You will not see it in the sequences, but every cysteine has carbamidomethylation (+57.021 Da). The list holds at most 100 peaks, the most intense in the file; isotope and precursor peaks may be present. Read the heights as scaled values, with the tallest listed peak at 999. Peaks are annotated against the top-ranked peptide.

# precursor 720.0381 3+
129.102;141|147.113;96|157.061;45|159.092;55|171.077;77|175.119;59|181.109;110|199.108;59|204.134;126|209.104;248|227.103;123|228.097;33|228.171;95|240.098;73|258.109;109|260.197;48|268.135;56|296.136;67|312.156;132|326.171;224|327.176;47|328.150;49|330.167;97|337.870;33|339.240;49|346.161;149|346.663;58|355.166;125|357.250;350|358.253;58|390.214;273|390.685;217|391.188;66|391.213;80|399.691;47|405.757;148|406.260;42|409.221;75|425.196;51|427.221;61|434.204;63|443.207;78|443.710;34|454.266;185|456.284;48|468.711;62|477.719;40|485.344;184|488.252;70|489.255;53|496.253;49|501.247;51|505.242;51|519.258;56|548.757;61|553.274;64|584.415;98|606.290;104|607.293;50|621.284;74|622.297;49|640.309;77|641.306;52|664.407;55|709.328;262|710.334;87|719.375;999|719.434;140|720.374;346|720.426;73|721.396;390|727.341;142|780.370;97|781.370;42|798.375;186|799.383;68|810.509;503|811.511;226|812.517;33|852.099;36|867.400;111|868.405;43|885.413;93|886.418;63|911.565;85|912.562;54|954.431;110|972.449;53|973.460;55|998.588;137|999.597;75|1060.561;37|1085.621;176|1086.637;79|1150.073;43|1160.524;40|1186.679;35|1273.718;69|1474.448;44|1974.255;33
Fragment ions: 147.113 y1, 260.197 y2, 357.250 y3, 485.344 y4, 584.415 y5, 810.509 y7, 405.757 y7 2+, 911.565 y8, 456.284 y8 2+, 998.588 y9, 1085.621 y10, 1186.679 y11, 1273.718 y12, 209.104 b2, 296.136 b3, 409.221 b4, 496.253 b5, 553.274 b6, 640.309 b7, 727.341 b8, 798.375 b9, 399.691 b9 2+, 885.413 b10, 443.207 b10 2+, 972.449 b11, 1160.524 b13, 129.102 y1-H2O, 339.240 y3-H2O, 268.135 b6-H2O 2+, 622.297 b7-H2O, 709.328 b8-H2O, 355.166 b8-H2O 2+, 780.370 b9-H2O, 390.685 b9-H2O 2+, 867.400 b10-H2O, 434.204 b10-H2O 2+, 954.431 b11-H2O, 477.719 b11-H2O 2+, 181.109 a2, 199.108 internal-TP, 227.103 internal-PE, 228.171 internal-VK, 326.171 internal-PEV, 328.150 internal-TPE, 427.221 internal-TPEV, 454.266 internal-PEVK, 664.407 internal-PEVKPL, 327.176 internal-PEV isotope, 358.253 y3 isotope, 391.188 b9-H2O 2+ isotope, 406.260 y7 2+ isotope, 443.710 b10 2+ isotope, 641.306 b7 isotope, 710.334 b8-H2O isotope, 781.370 b9-H2O isotope, 799.383 b9 isotope, 811.511 y7 isotope, 812.517 y7 2nd isotope, 868.405 b10-H2O isotope, 886.418 b10 isotope, 912.562 y8 isotope, 973.460 b11 isotope, 999.597 y9 isotope
Putative peptide: HASISGSSASSTSSTPEVKPLK
Probability correct: 99%
PTMs: none
Theoretical neutral mass: 2157.0913 Da
Intensity explained: 60%
Bonds covered: 19 of 21
From protein: Arf-GAP domain and FG repeat-containing protein 1 (AGFG1, P52594)
Location: 140-161
Protein's organism: Homo sapiens
Measured neutral mass: 2157.092 Da
Residues whose order the peaks leave open: H1-A2, P16-E17

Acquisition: The sample was sourced from Homo sapiens. The sample: clinical group: histologically normal; time: adult; material: monocytes; extract: basic reversed-phase peptide fractionation; method: basic reversed-phase fractionation, LTQ Orbitrap Elite; fraction: 18. Fragmentation type: HCD.